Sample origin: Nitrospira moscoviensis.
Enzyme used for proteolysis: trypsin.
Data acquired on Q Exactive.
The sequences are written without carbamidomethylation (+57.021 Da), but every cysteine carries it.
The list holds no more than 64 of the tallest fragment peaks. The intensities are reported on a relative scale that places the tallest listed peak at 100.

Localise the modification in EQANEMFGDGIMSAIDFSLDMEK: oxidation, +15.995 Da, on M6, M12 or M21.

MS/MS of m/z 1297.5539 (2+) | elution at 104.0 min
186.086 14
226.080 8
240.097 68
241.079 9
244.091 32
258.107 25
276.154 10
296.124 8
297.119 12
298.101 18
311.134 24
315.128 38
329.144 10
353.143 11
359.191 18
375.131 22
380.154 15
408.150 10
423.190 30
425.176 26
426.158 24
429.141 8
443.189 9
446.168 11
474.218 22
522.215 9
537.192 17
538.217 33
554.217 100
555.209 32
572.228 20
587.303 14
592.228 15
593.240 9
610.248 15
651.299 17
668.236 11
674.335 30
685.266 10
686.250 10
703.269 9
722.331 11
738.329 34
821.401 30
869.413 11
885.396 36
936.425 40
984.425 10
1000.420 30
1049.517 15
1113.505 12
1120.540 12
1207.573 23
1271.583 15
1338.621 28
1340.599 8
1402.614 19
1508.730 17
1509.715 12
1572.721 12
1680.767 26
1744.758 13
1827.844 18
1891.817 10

For y4+ at 538.217, y6+ at 738.329 and y7+ at 885.396, M21 gives a match and placement on M12 gives none. When tested against y4+ at 538.217, y6+ at 738.329 and y7+ at 885.396, the placement at M21 holds and the placement at M6 does not. M21 bears the modification, and the peptide is EQANEMFGDGIMSAIDFSLDM(+15.99)EK.

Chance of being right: 99%
Identified fragments:
186.09  int(AN)
226.08  int(NE-H2O)
240.10  b2-H2O+
241.08  b2-NH3+
244.09  int(NE)
258.11  b2+
276.15  y2+
297.12  int(ANE-H2O)
311.13  b3-H2O+
315.13  int(ANE)
329.14  b3+
359.19  y3-CH4SO+
375.13  int(NEM)
423.19  y3+
425.18  b4-H2O+
426.16  b4-NH3+
443.19  b4+
446.17  int(ANEM)
474.22  y4-CH4SO+
538.22  y4+
554.22  b5-H2O+
572.23  b5+
587.30  y5-CH4SO+
651.30  y5+
674.34  y6-CH4SO+
685.27  b6-H2O+
686.25  b6-NH3+
703.27  b6+
738.33  y6+
821.40  y7-CH4SO+
885.40  y7+
936.43  y8-CH4SO+
1000.42  y8+
1113.51  y9+
1120.54  y10-CH4SO+
1207.57  y11-CH4SO+
1271.58  y11+
1338.62  y12-CH4SO+
1402.61  y12+
1508.73  y14-CH4SO+
1572.72  y14+
1680.77  y16-CH4SO+
1744.76  y16+
1827.84  y17-CH4SO+
1891.82  y17+